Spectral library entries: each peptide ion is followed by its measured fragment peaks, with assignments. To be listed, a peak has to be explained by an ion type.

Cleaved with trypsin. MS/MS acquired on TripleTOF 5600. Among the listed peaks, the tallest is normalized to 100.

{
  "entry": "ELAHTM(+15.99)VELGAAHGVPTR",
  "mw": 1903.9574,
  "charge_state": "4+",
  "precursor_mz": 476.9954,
  "peaks": [[102.055, 12, "a1"], [110.071, 59, "H immonium"], [129.064, 8, "int. GA"], [175.120, 18, "y1"], [181.107, 9, "int. AH-CO"], [195.086, 12, "int. HG"], [197.127, 17, "int. VP"], [209.101, 23, "int. AH"], [215.139, 12, "a2"], [225.120, 15, "b2-H2O"], [259.142, 9, "y2-NH3"], [294.156, 8, "int. HGV"], [356.193, 20, "y3-NH3"], [369.207, 10, "y7++"], [373.219, 47, "y3"], [472.283, 10, "y4"], [529.308, 100, "y5"], [534.268, 59, "b5-H2O"], [554.290, 16, "y11++"], [666.368, 30, "y6"], [681.301, 9, "b6-H2O"], [737.395, 16, "y7"], [780.375, 20, "b7-H2O"], [865.462, 61, "y9"], [909.428, 14, "b8-H2O"], [978.554, 45, "y10"], [1089.561, 29, "y11-H2O"], [1206.667, 8, "y12"]]
}
Certainty: 0.99